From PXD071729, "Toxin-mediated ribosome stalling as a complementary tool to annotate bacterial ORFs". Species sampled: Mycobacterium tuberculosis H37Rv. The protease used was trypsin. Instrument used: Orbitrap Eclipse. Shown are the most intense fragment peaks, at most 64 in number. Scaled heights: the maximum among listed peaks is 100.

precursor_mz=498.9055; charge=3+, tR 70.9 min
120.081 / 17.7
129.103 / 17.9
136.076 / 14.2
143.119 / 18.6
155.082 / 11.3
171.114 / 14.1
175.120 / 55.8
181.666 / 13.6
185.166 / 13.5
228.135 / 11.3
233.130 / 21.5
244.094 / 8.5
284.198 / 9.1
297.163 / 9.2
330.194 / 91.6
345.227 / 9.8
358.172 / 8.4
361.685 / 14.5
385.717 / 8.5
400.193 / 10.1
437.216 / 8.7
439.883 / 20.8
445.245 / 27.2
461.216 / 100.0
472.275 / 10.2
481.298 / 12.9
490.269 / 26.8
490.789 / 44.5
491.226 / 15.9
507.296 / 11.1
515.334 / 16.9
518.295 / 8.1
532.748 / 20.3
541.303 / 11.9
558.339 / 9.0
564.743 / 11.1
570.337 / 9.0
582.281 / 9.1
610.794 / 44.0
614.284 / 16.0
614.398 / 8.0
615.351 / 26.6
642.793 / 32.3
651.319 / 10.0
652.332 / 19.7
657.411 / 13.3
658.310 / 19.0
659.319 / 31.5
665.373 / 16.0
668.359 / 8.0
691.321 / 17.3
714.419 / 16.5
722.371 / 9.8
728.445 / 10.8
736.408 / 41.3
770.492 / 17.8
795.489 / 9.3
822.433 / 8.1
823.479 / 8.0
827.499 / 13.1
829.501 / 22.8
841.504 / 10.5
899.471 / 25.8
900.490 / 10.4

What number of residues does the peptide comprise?
Peptide length = 13 residues.

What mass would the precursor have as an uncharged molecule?
In daltons, 1493.695, from (m/z − 1.00728) × 3.

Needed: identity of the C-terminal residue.
R = arginine.

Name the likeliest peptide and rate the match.
IPGVM[+15.9949]GSDEFRDR (99%)

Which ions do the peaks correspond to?
461.22 y12^3; 175.12 y1; 610.79 y11-CH4SO^2; 642.79 y11^2; 659.32 y12-CH4SO^2; 532.75 y9-CH4SO^2; 658.31 b7; 120.08 Imm-F; 691.32 y12^2; 614.28 y10^2; 491.23 y8^2; 361.69 y5^2; 564.74 y9^2; 507.30 b6-CH4SO; 722.37 y5; 297.16 y4^2; 582.28 y10-CH4SO^2